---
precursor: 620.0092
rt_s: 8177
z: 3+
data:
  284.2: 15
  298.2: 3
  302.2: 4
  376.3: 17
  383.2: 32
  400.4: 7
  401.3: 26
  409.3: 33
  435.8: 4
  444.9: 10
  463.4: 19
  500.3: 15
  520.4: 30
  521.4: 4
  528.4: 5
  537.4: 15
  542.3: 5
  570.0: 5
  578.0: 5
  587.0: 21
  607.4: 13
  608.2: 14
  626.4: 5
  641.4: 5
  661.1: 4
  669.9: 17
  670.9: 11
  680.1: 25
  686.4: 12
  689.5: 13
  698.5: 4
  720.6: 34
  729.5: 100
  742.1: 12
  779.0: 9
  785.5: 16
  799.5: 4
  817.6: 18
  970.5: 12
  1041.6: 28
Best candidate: [Acetyl]-SATVVDAVNAAPLSGSK[TMT6plex] (0.99)
Modifications: acetylation on the N-terminus and a TMT 6/10/11-plex tag on K17
Elemental formula: C77[13C]4H137N20[15N]O28
Share of listed intensity explained: 92%
Protein: Pre-mRNA-splicing factor SLU7 (SLU7, O95391)
Species: Homo sapiens
Residues whose order the peaks leave open: S1-T3, D6-A7, N9-A10
Assignments:
mz,ion
284.2,b_3-H2O
302.2,b_3
376.3,y_1
383.2,b_4-H2O
401.3,b_4
409.3,y_6++
444.9,y_7++
463.4,y_2
500.3,b_5
520.4,y_3
528.4,y_9-H2O++
537.4,y_9++
570.0,b_12++
578.0,y_10-H2O++
587.0,y_10++
607.4,y_4
626.4,b_13++
661.1,b_14-H2O++
669.9,b_14++
680.1,y_12++
686.4,b_7
689.5,b_15-H2O++
698.5,b_15++
720.6,y_5
729.5,y_13++
742.1,b_16++
779.0,y_14++
785.5,b_8
799.5,y_6-H2O
817.6,y_6
970.5,b_10
1041.6,b_11

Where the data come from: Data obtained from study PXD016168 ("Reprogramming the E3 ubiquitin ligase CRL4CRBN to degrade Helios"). Sample species: Homo sapiens. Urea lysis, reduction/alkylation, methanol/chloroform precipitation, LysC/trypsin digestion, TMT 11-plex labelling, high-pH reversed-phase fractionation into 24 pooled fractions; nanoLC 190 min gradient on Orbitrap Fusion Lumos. The sample: run type: fraction series; strain: Jurkat; material: cells; health: T-cell acute lymphoblastic leukemia cell line; time: 4 hours; tmt channels: vehicle (DMSO) x3, ALV1 1 µM, ALV2 1 µM; fraction: 16. Proteolytic enzyme: trypsin. Peptides were fragmented with CID and the spectra were recorded on Orbitrap Fusion Lumos. Expect fragment mass errors of up to 0.5 m/z.